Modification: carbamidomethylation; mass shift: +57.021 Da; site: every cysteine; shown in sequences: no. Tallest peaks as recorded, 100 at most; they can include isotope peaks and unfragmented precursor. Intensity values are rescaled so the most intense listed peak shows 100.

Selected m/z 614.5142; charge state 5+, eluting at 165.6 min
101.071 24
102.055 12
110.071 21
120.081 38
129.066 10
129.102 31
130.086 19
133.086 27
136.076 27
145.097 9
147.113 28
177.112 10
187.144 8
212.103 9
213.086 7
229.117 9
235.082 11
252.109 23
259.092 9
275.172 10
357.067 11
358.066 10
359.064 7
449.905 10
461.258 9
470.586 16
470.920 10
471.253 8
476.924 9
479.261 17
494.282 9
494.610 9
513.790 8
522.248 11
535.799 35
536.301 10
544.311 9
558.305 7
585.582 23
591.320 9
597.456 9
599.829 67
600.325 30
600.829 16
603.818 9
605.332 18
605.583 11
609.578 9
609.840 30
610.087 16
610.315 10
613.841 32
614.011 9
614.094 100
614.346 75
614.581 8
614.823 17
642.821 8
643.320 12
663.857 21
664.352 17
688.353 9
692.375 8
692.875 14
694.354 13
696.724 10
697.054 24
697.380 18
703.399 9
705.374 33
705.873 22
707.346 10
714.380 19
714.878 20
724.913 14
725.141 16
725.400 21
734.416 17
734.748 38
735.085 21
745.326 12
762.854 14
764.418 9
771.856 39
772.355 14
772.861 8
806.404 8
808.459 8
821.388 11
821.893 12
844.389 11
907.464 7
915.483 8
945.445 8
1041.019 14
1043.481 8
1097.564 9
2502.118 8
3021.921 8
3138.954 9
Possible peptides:
- ARTRELETLQQTVEELQAQVHSMDGAK (0.99)
PTMs: none; Chemical formula: C127H214N40O46S; Error: -0.3 ppm; Cleavages seen: 13 of 26; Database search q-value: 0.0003; Organism: Homo sapiens; Order not fixed by the main ion series: A1-T8, L16-Q17, A18-Q19, H21-D24, G25-A26
Ions assigned: y1+ (147.113); y3+ (275.172); y7+ (745.326); y8+ (844.389); y10+ (1043.481); y10++ (522.248); y12++ (642.821); y13++ (707.346); y14++ (771.856); y15++ (821.388); b8++ (479.261); b9++ (535.799); b10++ (599.829); b11++ (663.857); b12++ (714.380); y1-H2O+ (129.102); y1-NH3+ (130.086); y14-H2O++ (762.854); b10-NH3++ (591.320); b12-H2O++ (705.374); internal TLQQ (471.253); immonium Q (101.071); immonium E (102.055); immonium H (110.071); b9++ isotope (536.301); b10++ isotope (600.325); b10++ 2nd isotope (600.829); b12-H2O++ isotope (705.873); b12++ isotope (714.878); y14++ isotope (772.355); y14++ 2nd isotope (772.861); y15++ isotope (821.893)

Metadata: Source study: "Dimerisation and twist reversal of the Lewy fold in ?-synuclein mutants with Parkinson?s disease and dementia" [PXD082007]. Species of origin: Homo sapiens. Sample conditions: material: brain; extract: sarkosyl-insoluble fraction; method: label-free LC-MS/MS, Q Exactive Plus. The peptides come from proteins digested with trypsin. The data were collected using HCD fragmentation.